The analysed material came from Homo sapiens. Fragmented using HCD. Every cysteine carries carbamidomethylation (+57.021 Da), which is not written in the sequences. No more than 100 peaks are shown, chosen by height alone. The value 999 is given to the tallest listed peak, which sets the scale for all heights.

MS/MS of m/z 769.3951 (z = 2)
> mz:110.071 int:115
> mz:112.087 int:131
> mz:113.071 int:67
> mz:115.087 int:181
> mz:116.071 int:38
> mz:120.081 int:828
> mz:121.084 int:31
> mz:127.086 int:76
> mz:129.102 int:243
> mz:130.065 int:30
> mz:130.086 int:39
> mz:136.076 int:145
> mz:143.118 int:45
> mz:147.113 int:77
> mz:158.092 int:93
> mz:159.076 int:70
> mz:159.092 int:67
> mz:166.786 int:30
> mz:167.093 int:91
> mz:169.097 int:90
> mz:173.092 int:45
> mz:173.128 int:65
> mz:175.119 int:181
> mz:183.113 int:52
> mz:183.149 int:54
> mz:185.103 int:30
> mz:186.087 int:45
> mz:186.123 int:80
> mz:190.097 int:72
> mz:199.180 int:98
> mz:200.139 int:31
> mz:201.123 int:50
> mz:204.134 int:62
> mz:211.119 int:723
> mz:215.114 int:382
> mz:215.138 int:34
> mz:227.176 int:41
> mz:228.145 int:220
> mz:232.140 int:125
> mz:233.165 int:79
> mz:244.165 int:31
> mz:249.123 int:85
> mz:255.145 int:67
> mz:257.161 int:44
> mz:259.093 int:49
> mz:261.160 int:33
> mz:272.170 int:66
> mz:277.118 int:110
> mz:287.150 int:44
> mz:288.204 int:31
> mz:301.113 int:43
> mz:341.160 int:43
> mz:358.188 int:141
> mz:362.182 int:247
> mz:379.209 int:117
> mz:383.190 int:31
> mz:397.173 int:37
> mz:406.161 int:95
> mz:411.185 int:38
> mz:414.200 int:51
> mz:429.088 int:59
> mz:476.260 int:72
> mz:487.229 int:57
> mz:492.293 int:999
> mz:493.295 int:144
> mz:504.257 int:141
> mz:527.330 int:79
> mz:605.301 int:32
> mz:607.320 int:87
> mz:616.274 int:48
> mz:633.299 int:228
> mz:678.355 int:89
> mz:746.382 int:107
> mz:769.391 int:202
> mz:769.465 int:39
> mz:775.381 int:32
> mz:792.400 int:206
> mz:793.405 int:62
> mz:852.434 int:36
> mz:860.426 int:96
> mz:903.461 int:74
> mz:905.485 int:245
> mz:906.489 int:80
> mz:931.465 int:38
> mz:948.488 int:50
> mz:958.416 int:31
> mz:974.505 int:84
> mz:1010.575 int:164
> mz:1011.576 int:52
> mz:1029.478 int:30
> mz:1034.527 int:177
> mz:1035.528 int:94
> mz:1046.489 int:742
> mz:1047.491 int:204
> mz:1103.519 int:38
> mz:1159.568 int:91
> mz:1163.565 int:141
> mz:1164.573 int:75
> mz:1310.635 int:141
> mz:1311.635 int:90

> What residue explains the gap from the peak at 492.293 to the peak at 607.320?
The spacing comes out at 115.027. That corresponds to aspartate (D), residue mass 115.027.

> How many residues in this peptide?
Peptide length = 13 residues.

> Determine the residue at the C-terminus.
Glycine, i.e. G.

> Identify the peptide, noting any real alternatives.
ARFEELNADLFRG - very high, 99%

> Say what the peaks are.
112.087: imm R-NH3; 120.081: imm F; 121.084: imm F isotope; 158.092: int(NA-CO); 186.087: int(NA); 211.119: b2-NH3; 215.114: y2-NH3; 228.145: b2; 232.140: y2; 233.165: int(LF-CO); 249.123: int(FE-CO); 259.093: int(EE); 261.160: int(LF); 277.118: int(FE); 301.113: int(NAD); 358.188: b3-NH3; 362.182: y3-NH3; 379.209: y3; 406.161: int(FEE); 414.200: int(LNAD); 476.260: a4; 487.229: b4-NH3; 492.293: y4; 493.295: y4 isotope; 504.257: b4; 605.301: a5; 607.320: y5; 616.274: b5-NH3; 633.299: b5; 678.355: y6; 746.382: b6; 769.391: parent++; 792.400: y7; 793.405: y7 isotope; 860.426: b7; 905.485: y8; 906.489: y8 isotope; 931.465: b8; 1034.527: y9; 1035.528: y9 isotope; 1046.489: b9; 1047.491: b9 isotope; 1159.568: b10; 1163.565: y10; 1164.573: y10 isotope; 1310.635: y11; 1311.635: y11 isotope